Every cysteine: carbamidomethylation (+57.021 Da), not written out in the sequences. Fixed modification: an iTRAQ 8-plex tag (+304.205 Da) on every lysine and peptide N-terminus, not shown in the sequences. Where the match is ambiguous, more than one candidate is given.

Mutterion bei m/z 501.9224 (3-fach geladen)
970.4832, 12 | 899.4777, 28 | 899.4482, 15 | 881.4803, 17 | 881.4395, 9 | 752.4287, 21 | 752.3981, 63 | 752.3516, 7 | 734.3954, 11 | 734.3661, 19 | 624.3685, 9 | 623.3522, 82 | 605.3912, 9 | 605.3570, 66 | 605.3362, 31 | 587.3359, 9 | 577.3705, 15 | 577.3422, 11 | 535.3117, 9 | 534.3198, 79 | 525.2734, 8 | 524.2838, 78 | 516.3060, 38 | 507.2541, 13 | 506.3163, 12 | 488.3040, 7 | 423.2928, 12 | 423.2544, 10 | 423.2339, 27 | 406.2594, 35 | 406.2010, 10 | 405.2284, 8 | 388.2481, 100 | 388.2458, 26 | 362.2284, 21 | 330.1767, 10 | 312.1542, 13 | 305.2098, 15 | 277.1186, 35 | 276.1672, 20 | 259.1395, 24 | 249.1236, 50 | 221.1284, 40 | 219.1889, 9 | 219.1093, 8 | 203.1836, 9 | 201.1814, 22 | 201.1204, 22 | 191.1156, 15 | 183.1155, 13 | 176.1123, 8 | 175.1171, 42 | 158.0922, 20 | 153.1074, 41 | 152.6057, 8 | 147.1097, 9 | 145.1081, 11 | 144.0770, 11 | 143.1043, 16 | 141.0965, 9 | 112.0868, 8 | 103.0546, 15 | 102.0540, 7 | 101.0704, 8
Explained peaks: 175.1171 is y1, 276.1672 is y2, 423.2339 is y3, 881.4395 is y8, 406.2594 is b1, 158.0922 is y1-NH3, 259.1395 is y2-NH3, 405.2284 is y3-H2O, 406.2010 is y3-NH3, 112.0868 is immonium R-NH3, 305.2098 is tag ion
Potential peptides:
1. TGCGIACGFTR (highly likely)
Chemical formula: C55[13C]7H102N19[15N]O19S2 | Monoisotopic mass: 1502.7277 Da | Matched intensity: 15% | Protein's organism: Arachis hypogaea | Observed mass: 1502.745 Da | Order not fixed by the main ion series: G2-C3, G4-G8

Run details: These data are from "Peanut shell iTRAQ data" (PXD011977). The sample was prepared from Arachis hypogaea. The sample: run type: fraction series; material: shell; extract: high-pH reversed-phase peptide fraction; itraq channels: mixed treatment conditions. Digestion of the proteins employed trypsin. MS instrument: TripleTOF 5600.